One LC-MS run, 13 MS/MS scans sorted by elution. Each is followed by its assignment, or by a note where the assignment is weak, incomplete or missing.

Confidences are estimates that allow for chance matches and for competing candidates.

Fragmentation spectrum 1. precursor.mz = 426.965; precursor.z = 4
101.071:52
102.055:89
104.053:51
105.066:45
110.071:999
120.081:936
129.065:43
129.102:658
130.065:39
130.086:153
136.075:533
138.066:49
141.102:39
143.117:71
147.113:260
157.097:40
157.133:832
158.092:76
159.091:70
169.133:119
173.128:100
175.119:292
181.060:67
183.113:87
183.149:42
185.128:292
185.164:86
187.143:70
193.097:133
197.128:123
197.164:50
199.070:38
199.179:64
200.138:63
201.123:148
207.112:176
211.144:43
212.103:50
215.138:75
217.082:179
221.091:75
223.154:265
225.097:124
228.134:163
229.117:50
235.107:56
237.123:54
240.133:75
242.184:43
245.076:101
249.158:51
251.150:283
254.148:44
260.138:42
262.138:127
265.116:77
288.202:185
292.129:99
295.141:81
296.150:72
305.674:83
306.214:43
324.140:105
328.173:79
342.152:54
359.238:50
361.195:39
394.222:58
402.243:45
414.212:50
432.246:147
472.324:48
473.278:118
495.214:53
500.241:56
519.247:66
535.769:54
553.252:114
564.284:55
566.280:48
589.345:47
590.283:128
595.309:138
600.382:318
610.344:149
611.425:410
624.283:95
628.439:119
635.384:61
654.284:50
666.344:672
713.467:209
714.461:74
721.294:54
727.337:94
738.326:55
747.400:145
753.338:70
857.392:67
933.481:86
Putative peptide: IDEYLHWHHANLR with an M+1 precursor
Match probability: 99%
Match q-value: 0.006
Assignments:
ion	m/z
imm E	102.055
imm H	110.071
imm Y	136.075
y1-NH3	158.092
imm W	159.091
y1	175.119
a2	201.123
b2	229.117
y2	288.202
y5 2+	305.674
y3	402.243
internal YLH	414.212
y4	473.278
y8 2+	535.769
y5	610.344
y6	747.400
y7	933.481

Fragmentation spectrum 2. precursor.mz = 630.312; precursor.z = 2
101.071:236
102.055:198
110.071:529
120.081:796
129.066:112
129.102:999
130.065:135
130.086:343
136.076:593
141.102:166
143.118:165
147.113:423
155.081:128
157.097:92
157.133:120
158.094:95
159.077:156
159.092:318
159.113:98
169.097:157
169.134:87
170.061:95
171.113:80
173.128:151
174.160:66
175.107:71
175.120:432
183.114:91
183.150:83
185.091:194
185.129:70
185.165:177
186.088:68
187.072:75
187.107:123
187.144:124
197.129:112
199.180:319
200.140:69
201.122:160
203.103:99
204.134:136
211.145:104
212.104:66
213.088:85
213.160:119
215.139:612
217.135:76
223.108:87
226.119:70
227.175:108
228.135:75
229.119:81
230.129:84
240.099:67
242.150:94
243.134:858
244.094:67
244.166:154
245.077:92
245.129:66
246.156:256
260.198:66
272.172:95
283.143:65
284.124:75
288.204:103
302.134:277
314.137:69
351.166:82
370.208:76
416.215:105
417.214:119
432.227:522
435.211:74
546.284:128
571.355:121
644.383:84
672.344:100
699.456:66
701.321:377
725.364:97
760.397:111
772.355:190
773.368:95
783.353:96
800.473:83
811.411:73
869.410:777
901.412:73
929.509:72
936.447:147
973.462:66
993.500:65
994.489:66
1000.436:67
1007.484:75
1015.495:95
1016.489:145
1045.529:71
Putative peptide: IEFPAPNEDAR with an M+1 precursor
Match probability: 99%
Assignments:
ion	m/z
imm E	102.055
imm F	120.081
y1-NH3	158.094
y1	175.120
a2	215.139
b2	243.134
y2	246.156
internal APN	283.143
y6 2+	351.166
y8 2+	435.211
y6	701.321
y7	772.355
y8	869.410
y9	1016.489

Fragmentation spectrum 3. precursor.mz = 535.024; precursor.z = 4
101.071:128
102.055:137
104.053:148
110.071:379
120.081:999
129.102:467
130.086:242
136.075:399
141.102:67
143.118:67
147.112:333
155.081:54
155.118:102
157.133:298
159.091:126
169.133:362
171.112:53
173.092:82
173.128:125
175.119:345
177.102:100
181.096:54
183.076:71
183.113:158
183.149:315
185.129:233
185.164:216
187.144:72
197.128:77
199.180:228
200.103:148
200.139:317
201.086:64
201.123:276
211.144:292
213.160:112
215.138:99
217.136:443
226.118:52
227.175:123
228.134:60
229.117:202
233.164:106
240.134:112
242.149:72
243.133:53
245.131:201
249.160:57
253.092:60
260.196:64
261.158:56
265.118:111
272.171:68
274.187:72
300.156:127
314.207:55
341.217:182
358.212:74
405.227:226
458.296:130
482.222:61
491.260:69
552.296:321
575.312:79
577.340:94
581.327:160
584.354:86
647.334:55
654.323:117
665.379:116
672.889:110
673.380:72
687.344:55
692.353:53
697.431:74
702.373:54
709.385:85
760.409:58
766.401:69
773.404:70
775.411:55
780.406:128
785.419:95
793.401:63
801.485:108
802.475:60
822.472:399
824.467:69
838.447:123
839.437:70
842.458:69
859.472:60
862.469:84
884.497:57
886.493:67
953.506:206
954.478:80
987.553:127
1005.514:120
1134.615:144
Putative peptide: NLAQFYHKEPQDLFMVR with an M+1 precursor
Match probability: 55%
Alternative assignments: N(+0.98)LAQFYHKEPQDLFMVR - 45%
The 1 Da shift has two readings: isotope or deamidation.
Assignments for the first candidate:
ion	m/z
imm Q	101.071
imm E	102.055
imm M	104.053
imm H	110.071
imm F	120.081
imm Y	136.075
y1	175.119
a2	200.139
b2	228.134
y2	274.187
y3	405.227
y4	552.296
y5	665.379
y6	780.406
y8	1005.514

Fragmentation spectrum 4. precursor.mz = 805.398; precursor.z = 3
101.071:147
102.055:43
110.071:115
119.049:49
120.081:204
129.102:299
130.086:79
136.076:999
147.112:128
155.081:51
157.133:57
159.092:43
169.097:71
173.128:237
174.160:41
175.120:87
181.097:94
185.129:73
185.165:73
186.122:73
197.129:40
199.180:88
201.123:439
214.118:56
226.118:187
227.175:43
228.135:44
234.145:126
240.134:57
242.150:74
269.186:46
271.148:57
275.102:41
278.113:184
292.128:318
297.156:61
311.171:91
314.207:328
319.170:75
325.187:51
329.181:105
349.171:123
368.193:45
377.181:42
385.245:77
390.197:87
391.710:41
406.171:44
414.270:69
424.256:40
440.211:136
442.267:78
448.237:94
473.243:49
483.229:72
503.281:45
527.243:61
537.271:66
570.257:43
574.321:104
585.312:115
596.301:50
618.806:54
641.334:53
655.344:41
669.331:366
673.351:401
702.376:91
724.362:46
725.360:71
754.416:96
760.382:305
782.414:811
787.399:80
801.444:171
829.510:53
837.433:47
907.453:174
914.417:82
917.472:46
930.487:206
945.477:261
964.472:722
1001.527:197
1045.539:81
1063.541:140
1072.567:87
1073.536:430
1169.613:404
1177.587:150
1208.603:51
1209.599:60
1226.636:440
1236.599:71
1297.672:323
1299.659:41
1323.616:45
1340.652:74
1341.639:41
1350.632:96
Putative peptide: NRPDSVIYQYNVGFSPQVDSK with an M+1 precursor
Match probability: 99%
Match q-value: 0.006
Assignments:
ion	m/z
imm Q	101.071
imm F	120.081
y1-H2O	129.102
y1-NH3	130.086
imm Y	136.076
y1	147.112
internal NV-CO	186.122
internal NV	214.118
internal PQ	226.118
internal QV	228.135
y2	234.145
b2	271.148
internal YN	278.113
internal YQ	292.128
internal PQV	325.187
y3	349.171
internal YNV	377.181
b7 2+	391.710
internal QYN	406.171
internal PQVD	440.211
y4	448.237
b8 2+	473.243
b4	483.229
internal PQVDS	527.243
b9 2+	537.271
b5	570.257
b10 2+	618.806
a6	641.334
y6-H2O	655.344
b6	669.331
y6	673.351
b12 2+	725.360
a7	754.416
y7	760.382
b7	782.414
y8	907.453
b8	945.477
y9	964.472
y10-H2O	1045.539
y10	1063.541
b9	1073.536
y11	1177.587
a10	1208.603
a10 iso1	1209.599
b10	1236.599
y12-NH3	1323.616
y12	1340.652
b11	1350.632

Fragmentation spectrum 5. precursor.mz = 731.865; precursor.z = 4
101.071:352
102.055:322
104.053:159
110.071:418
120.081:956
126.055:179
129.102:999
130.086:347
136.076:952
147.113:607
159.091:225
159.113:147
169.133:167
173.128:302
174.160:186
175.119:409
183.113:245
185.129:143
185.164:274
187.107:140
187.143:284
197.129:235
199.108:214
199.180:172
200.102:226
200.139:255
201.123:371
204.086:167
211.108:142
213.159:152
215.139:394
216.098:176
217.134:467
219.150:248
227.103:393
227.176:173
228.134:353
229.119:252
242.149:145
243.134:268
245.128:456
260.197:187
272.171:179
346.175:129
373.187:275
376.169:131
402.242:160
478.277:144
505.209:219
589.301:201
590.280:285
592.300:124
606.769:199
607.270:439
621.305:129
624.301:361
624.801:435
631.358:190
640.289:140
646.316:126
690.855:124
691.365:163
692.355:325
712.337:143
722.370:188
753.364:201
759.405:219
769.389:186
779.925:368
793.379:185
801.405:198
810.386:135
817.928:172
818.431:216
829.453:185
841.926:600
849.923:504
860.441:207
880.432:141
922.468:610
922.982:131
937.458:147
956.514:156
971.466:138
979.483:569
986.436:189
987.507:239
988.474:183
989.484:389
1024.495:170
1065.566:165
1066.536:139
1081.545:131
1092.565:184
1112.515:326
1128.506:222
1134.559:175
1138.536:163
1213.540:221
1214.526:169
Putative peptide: INSGHMIGSTNLPFM(+15.99)ELTNKETMTLK with an M+1 precursor
Match probability: 85%
Assignments:
ion	m/z
imm E	102.055
imm M	104.053
imm H	110.071
imm F	120.081
y1-H2O	129.102
y1-NH3	130.086
y1	147.113
a2	200.139
b2-NH3	211.108
b2	228.134
y2	260.197
b6	640.289
y6	722.370
b7	753.364
b8-NH3	793.379
y13 2+	801.405
b8	810.386
y14-CH4SO 2+	817.928
y14-CH4SO 2+ iso1	818.431
y14 2+	849.923
y25 3+	937.458
b18-H2O 2+	971.466
y9	1065.566
b11	1112.515

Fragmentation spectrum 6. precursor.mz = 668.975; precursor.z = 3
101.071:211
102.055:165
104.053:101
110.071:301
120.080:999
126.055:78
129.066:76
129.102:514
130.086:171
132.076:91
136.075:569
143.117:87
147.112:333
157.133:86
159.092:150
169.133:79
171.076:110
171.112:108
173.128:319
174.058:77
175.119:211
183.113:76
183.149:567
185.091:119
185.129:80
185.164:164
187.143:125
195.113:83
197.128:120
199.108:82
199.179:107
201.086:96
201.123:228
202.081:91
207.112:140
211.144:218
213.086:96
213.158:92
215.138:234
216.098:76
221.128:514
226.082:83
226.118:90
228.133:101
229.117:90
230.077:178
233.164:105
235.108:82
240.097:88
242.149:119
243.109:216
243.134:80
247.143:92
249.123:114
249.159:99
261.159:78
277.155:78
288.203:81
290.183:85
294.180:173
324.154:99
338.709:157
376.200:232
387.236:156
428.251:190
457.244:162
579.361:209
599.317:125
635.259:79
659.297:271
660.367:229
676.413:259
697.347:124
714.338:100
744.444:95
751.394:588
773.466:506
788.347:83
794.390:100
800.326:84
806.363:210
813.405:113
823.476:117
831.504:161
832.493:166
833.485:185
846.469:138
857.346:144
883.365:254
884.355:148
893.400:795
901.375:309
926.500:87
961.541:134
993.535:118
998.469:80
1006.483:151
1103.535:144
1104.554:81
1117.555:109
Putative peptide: TFNQHDGTPISFSDYFK with an M+1 precursor
Match probability: 99%
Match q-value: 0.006
Assignments:
ion	m/z
imm Q	101.071
imm H	110.071
imm F	120.080
y1-H2O	129.102
y1-NH3	130.086
imm Y	136.075
y1	147.112
a2	221.128
b2	249.123
y2-NH3	277.155
y2	294.180
y3	457.244
y5	659.297
y6-H2O	788.347
b7	800.326
y6	806.363
b8-H2O	883.365
b8-NH3	884.355
y7	893.400
b8	901.375
y8	1006.483
y9	1103.535

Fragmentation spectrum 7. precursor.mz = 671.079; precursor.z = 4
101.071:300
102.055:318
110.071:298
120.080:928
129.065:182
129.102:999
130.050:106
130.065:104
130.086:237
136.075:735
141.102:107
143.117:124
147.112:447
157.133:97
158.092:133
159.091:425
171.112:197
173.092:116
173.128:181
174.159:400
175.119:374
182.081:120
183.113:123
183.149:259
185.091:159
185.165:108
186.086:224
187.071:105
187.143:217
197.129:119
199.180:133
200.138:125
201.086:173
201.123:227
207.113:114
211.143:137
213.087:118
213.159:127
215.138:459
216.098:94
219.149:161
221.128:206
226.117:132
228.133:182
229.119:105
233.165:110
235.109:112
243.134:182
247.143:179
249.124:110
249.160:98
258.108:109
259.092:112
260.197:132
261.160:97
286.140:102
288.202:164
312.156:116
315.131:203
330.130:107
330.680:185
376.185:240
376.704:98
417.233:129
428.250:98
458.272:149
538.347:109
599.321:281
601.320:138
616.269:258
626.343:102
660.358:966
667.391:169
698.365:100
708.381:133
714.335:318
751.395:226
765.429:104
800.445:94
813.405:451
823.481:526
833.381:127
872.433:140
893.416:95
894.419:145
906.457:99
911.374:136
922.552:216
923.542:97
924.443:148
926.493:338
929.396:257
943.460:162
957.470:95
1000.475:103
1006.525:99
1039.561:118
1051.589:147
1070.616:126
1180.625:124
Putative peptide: TFEHTPSEIGAEEAEEVGVEHLLR with an M+2 precursor
Match probability: 99%
Assignments:
ion	m/z
imm E	102.055
imm H	110.071
imm F	120.080
y1-NH3	158.092
y1	175.119
a2	221.128
b2	249.124
internal GAE	258.108
y4-NH3 2+	261.160
internal TPS	286.140
y2	288.202
internal AEE	330.130
y4	538.347
b5	616.269
y11 2+	626.343
y5	667.391
y7	823.481
b8-H2O	911.374
y8	922.552
b8	929.396
y9	1051.589
y10	1180.625

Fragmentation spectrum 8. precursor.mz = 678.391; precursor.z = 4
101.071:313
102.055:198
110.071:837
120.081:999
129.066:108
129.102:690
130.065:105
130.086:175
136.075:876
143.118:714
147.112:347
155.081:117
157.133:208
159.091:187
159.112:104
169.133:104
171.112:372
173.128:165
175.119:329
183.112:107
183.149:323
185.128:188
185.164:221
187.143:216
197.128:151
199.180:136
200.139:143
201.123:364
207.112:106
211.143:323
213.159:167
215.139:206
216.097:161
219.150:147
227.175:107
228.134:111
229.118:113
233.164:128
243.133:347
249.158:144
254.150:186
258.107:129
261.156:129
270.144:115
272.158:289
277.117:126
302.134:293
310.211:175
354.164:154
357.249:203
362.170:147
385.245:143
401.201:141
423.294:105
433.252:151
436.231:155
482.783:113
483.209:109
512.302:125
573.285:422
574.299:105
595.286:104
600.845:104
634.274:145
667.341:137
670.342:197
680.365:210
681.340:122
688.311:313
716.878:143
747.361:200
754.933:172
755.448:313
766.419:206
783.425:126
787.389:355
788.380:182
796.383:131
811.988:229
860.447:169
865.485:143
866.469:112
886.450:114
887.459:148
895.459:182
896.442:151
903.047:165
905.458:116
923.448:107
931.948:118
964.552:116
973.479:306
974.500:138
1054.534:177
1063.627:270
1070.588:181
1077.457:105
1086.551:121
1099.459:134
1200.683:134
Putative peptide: PTRVPSQVVVHPIVLLSVVDHFNR with an M+2 precursor
Match probability: 99%
Assignments:
ion	m/z
imm Q	101.071
imm H	110.071
imm F	120.081
a2	171.112
y1	175.119
internal PIV	310.211
internal SVVD	401.201
internal PIVL	423.294
b8 2+	433.252
y3	436.231
b9 2+	482.783
y4	573.285
b11 2+	600.845
y5	688.311
y13 2+	754.933
b14 2+	755.448
b7	766.419
y6	787.389
b15 2+	811.988
b8	865.485
y7	886.450
y7 iso1	887.459
b17-H2O 2+	903.047
b9	964.552
y8	973.479
b10	1063.627
y19-H2O 2+	1070.588
y9	1086.551
b11	1200.683

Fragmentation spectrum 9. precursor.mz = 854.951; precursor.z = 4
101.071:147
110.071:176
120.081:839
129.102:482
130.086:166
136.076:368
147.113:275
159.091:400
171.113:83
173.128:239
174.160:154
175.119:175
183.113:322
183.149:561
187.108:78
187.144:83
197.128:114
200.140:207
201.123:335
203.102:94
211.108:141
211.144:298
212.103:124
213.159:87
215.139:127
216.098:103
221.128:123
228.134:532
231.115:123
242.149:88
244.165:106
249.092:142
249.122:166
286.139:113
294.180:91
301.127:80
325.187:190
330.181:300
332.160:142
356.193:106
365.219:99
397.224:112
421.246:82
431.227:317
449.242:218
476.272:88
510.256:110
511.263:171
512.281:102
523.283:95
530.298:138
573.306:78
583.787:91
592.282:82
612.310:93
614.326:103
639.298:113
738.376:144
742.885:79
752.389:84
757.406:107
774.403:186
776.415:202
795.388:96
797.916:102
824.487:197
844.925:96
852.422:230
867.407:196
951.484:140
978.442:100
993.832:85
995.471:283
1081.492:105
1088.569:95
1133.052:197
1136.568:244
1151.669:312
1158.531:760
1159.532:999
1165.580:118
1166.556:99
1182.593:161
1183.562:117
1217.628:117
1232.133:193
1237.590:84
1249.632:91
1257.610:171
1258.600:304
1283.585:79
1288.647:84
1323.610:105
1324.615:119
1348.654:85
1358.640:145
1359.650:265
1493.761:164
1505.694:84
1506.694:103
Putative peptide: INPLWNTIVVGGYHDNKPFLGQVNSQGTAFK with an M+2 precursor
Match probability: 90%
Alternative assignments: INPLWN(+0.98)TIVVGGYHDNKPFLGQVNSQGTAFK with an M+1 precursor - 5%
The 1 Da shift has two readings: isotope or deamidation.
Assignments for the first candidate:
ion	m/z
imm Q	101.071
imm H	110.071
imm F	120.081
y1-H2O	129.102
y1-NH3	130.086
imm Y	136.076
y1	147.113
imm W	159.091
y3 2+	183.113
a2	200.140
b2-NH3	211.108
b2	228.134
y2	294.180
b3	325.187
y3	365.219
internal PLW	397.224
b4-NH3	421.246
y4-NH3	449.242
internal NPLW	511.263
y5	523.283
internal PLWNT	612.310
y7	738.376
b14-NH3 2+	774.403
y8	852.422
y9	951.484
y21 2+	1133.052
y11	1136.568
y22 2+	1182.593
y23 2+	1232.133
y12	1249.632
y24 2+	1288.647
y14	1493.761

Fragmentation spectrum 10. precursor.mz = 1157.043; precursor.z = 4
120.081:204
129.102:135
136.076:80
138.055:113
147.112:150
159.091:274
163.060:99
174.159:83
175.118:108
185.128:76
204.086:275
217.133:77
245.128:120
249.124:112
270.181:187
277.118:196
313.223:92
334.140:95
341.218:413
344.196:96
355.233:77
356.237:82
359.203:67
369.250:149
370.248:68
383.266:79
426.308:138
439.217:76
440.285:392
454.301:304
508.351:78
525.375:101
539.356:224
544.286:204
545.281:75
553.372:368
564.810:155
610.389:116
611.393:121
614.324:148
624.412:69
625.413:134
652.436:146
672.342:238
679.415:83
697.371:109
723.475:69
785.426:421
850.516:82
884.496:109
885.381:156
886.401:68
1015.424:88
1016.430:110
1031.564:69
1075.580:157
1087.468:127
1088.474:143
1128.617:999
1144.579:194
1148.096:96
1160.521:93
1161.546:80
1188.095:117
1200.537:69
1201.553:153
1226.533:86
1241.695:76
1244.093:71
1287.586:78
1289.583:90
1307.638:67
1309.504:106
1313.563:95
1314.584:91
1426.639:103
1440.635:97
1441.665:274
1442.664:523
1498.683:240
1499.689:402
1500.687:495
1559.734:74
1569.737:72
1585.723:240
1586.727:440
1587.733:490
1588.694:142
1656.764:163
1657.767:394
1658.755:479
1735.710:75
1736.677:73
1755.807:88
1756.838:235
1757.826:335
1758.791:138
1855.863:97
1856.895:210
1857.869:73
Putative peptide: FEGWTEDSGHYPSLEWAQQSPPAHHTYNELPFVIQGQSPR with an M+2 precursor
Match probability: 85%
Assignments:
ion	m/z
imm F	120.081
imm Y	136.076
imm W	159.091
y1	175.118
a2	249.124
b2	277.118
b3	334.140
internal VIQ	341.218
internal PFV	344.196
y3	359.203
y5	544.286
y10 2+	564.810
y6	672.342
y7	785.426
y8	884.496
y9	1031.564
y10	1128.617
y20 2+	1144.579
y21 2+	1188.095
y11	1241.695
y23-NH3 2+	1307.638
b11	1309.504
b15	1735.710

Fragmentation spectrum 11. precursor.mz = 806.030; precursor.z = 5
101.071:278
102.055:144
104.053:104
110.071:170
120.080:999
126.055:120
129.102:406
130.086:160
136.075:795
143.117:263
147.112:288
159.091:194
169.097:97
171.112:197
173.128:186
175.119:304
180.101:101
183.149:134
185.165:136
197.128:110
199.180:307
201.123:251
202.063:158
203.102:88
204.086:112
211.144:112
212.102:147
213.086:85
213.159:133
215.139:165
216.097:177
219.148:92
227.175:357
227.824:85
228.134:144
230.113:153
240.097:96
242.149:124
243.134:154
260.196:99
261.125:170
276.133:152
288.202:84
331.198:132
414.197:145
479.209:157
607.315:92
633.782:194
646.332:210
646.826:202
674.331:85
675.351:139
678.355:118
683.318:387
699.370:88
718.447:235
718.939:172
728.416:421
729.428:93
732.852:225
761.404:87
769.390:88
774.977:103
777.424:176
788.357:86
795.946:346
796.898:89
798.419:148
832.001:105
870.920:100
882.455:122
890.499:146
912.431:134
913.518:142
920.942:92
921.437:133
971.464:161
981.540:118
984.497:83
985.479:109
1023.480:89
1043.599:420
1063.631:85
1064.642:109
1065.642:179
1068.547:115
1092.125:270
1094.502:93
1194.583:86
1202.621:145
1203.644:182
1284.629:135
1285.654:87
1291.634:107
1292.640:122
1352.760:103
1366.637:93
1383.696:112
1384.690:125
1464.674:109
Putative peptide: FGPNDVHHQYAVVFQTPPYYNLAVERPVNVLVALR with an M+3 precursor
Match probability: 90%
Assignments:
ion	m/z
imm Q	101.071
imm E	102.055
imm H	110.071
imm F	120.080
imm Y	136.075
y1	175.119
y2	288.202
b11 2+	633.782
b12 2+	683.318
y13 2+	718.447
y19 3+	728.416
b13 2+	732.852
y14 2+	774.977
y15 2+	832.001
b16-NH3 2+	912.431
b16 2+	920.942
b16 2+ iso1	921.437
y18 2+	1043.599
y19 2+	1092.125
b13	1464.674

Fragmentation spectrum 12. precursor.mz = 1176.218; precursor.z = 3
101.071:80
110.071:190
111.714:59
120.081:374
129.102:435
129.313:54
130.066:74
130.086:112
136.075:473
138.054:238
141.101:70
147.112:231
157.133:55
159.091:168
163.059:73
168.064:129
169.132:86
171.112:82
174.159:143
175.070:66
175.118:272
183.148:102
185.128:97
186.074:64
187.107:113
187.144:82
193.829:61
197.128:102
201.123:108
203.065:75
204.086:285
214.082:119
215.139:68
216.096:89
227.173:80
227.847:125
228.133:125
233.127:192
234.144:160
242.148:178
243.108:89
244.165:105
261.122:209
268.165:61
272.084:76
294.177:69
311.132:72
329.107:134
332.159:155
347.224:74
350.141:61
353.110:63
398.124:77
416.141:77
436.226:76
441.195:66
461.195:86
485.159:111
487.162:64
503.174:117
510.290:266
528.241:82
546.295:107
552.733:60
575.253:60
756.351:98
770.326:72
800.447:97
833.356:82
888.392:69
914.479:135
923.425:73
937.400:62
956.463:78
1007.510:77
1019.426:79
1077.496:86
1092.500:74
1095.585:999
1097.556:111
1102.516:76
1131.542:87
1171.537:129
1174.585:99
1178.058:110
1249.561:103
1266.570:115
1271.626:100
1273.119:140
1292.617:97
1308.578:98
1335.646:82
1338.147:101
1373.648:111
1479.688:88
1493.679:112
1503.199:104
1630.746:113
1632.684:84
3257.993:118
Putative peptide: DSSGSSPYAEGGGLYAIGLIHANHGLNMMDYLSK with an M+1 precursor
Match probability: 90%
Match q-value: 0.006
Assignments:
ion	m/z
imm H	110.071
y1-H2O	129.102
y1-NH3	130.086
imm Y	136.075
y1	147.112
a2	175.070
b2	203.065
internal GGL	228.133
y2	234.144
internal AIG	242.148
b3-H2O	272.084
b4-H2O	329.107
internal PYA	332.159
y3	347.224
b5-H2O	416.141
internal IHAN	436.226
b6-H2O	503.174
y4	510.290
y6	756.351
y10	1171.537
b24 2+	1178.058
y24 2+	1273.119
y11	1308.578
y13	1493.679
y28 2+	1503.199
y14	1630.746

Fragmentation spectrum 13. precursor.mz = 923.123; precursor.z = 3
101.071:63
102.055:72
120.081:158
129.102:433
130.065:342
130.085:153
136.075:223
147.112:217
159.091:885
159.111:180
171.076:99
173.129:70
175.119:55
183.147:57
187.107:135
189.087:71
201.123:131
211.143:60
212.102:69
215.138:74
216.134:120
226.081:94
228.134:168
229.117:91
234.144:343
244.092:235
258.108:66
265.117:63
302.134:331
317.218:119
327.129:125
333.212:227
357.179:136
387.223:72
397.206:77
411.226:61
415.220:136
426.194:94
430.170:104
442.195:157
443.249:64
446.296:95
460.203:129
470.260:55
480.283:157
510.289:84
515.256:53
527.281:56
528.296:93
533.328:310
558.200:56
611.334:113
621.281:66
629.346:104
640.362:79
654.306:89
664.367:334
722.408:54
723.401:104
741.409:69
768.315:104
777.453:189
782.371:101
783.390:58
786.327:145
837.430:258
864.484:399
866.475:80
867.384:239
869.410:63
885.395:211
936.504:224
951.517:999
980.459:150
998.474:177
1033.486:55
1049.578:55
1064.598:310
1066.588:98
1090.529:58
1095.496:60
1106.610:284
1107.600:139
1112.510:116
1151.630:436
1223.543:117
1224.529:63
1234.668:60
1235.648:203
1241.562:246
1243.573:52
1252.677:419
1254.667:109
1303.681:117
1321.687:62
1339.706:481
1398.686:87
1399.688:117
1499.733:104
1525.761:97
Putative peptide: ESKDPNDVLNEWSTSLSSLMSLVSK with an M+1 precursor
Match probability: 99%
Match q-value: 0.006
Assignments:
ion	m/z
a1	102.055
y1-H2O	129.102
y1-NH3	130.085
y1	147.112
imm W	159.091
internal VS-CO	159.111
internal SL-CO	173.129
internal VS	187.107
a2	189.087
internal SL	201.123
internal PN	212.102
y4-NH3 2+	215.138
y2-H2O	216.134
internal NE-H2O	226.081
internal LN	228.134
y2	234.144
internal NE	244.092
internal DPN	327.129
y3	333.212
internal LNE	357.179
internal SLVS	387.223
internal PNDV	426.194
internal NEW	430.170
b4-H2O	442.195
y4	446.296
b4	460.203
y5	533.328
b11 2+	621.281
y6	664.367
b7-H2O	768.315
y7	777.453
b7	786.327
y8	864.484
b8-H2O	867.384
b8	885.395
y9	951.517
b9-H2O	980.459
b9	998.474
y10	1064.598
b10-NH3	1095.496
b10	1112.510
y11	1151.630
b11-H2O	1223.543
b11-NH3	1224.529
y12-H2O	1234.668
y12-NH3	1235.648
b11	1241.562
y12	1252.677
y13-H2O	1321.687
y13	1339.706

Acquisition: Material from Halichondria panicea was analysed. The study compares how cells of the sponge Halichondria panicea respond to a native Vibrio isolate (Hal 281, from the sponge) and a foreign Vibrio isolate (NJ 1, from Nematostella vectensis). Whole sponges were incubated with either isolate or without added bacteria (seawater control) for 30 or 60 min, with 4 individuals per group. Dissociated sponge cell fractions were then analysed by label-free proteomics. The sample: material: dissociated sponge cells. Digestion: trypsin. The instrument was Q Exactive Plus, and the fragmentation method was HCD.